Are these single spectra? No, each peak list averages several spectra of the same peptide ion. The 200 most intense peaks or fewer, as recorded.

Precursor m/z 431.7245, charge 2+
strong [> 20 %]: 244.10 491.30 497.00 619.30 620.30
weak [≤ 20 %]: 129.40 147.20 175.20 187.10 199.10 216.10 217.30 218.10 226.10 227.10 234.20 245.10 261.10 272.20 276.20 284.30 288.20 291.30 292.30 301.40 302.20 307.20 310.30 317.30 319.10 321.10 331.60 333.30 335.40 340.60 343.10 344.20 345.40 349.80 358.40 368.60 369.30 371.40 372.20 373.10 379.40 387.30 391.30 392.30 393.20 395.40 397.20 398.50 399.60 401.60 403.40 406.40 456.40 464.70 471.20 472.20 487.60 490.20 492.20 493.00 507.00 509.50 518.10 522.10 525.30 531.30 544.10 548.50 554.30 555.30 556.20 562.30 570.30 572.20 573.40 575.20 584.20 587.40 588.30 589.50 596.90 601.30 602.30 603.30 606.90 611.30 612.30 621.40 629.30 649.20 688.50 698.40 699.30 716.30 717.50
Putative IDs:
1. GWQVTGSK	0.99
Modified residues: none | Elemental formula: C38H59N11O12 | Intensity explained: 71% | Bond coverage: 7 of 7 | Protein: Protein YeeZ (yeeZ, P0AD12) | Residues: 24-31 | Protein's organism: Escherichia coli | Order not shown by the fragments: none
Assigned peaks:
a2 or y2-H2O	216.10
y2	234.20
b2	244.10
y3	291.30
y6 2+	310.30
b3	372.20
b3 isotope	373.10
y4	392.30
y4 isotope	393.20
y7 2+	403.40
b4	471.20
b4 isotope	472.20
y5	491.30
y5 isotope	492.20
b5-NH3	555.30
b5	572.20
y6-NH3	602.30
y6-NH3 isotope	603.30
y6	619.30
y6 isotope	620.30
b7	716.30

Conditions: Sample: Escherichia coli. The spectra were recorded with CID fragmentation. Fragment masses are of low resolution, good to about 0.5 m/z.